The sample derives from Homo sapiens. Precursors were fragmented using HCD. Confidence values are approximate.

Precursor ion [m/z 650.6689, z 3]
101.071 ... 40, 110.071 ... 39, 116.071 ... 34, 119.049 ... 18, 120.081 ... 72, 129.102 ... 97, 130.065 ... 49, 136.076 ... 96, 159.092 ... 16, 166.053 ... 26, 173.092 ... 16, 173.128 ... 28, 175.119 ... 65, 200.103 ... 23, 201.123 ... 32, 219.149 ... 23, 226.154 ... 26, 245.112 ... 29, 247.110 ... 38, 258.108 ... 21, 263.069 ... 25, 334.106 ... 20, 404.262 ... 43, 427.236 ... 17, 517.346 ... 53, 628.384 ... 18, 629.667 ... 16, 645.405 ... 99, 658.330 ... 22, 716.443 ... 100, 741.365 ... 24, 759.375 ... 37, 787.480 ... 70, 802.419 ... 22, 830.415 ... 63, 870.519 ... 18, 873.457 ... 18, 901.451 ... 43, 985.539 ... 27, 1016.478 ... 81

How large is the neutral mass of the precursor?
Evaluating 3 × (m/z − 1.00728) gives 1948.985 Da.

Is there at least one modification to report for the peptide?
Yes, this peptide carries oxidation on M10.

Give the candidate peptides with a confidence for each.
{"DLRSWTAADM(ox)AAQITKR": "secure"}

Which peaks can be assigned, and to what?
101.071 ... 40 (imm Q), 110.071 ... 39 (none), 116.071 ... 34 (none), 119.049 ... 18 (none), 120.081 ... 72 (none), 129.102 ... 97 (none), 130.065 ... 49 (none), 136.076 ... 96 (none), 159.092 ... 16 (imm W), 166.053 ... 26 (none), 173.092 ... 16 (internal TA), 173.128 ... 28 (none), 175.119 ... 65 (y1), 200.103 ... 23 (internal AQ), 201.123 ... 32 (a2), 219.149 ... 23 (none), 226.154 ... 26 (none), 245.112 ... 29 (none), 247.110 ... 38 (none), 258.108 ... 21 (internal AAD), 263.069 ... 25 (internal DM(ox)), 334.106 ... 20 (internal ADM(ox)), 404.262 ... 43 (y3), 427.236 ... 17 (none), 517.346 ... 53 (y4), 628.384 ... 18 (y5-17), 629.667 ... 16 (none), 645.405 ... 99 (y5), 658.330 ... 22 (b5), 716.443 ... 100 (y6), 741.365 ... 24 (b6-18), 759.375 ... 37 (b6), 787.480 ... 70 (y7), 802.419 ... 22 (a7), 830.415 ... 63 (b7), 870.519 ... 18 (y8-64), 873.457 ... 18 (a8), 901.451 ... 43 (b8), 985.539 ... 27 (y9-64), 1016.478 ... 81 (b9)

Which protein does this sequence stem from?
HLA class I histocompatibility antigen, A alpha chain (HLA-A, P04439), residues 153 to 169; it is shared, with other genes numbering 1.

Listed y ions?
y1, y3, y4, y5, y6 and y7.

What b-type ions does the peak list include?
b5, b6, b7, b8 and b9.